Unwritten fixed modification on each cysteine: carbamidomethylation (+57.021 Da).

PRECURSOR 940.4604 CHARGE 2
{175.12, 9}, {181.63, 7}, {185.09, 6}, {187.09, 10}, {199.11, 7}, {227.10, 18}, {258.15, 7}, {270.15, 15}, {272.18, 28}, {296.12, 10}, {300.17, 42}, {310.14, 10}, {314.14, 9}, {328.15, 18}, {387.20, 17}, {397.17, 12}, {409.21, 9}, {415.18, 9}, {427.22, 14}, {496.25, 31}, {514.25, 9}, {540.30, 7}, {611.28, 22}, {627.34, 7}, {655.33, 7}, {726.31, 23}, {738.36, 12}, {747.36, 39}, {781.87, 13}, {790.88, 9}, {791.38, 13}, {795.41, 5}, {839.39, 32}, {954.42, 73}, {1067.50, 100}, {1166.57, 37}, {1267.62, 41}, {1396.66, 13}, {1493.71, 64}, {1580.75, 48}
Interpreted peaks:
  175.12 y1+
  185.09 internal SP
  199.11 internal PE-CO
  227.10 internal PE
  272.18 a2+
  296.12 internal SPE-H2O
  300.17 b2+
  310.14 internal PET-H2O
  314.14 internal SPE
  328.15 internal PET
  387.20 b3+
  415.18 internal SPET
  427.22 internal PETV
  496.25 y4+
  540.30 internal PETVI
  611.28 y5+
  655.33 internal PETVID
  726.31 y6+
  738.36 y13-H2O++
  747.36 y13++
  781.87 y14-H2O++
  790.88 y14++
  791.38 y14++ iso1
  795.41 b7-H2O+
  839.39 y7+
  954.42 y8+
  1067.50 y9+
  1166.57 y10+
  1267.62 y11+
  1396.66 y12+
  1493.71 y13+
  1580.75 y14+
Candidate peptides:
  LWSPETVIDIDDAYSR - 0.99
Elemental formula: C84H126N20O29 | Calculated monoisotopic mass: 1878.9000 Da | Backbone bonds with an ion: 12 of 15 | Order not fixed by the main ion series: L1-W2, A13-S15

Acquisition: Organism: Cricetulus griseus. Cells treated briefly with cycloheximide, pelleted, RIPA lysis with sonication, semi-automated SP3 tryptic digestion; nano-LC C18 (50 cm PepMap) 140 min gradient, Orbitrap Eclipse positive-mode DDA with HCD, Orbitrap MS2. The protease here was trypsin. Fragment spectra were generated by HCD and measured on Orbitrap Eclipse.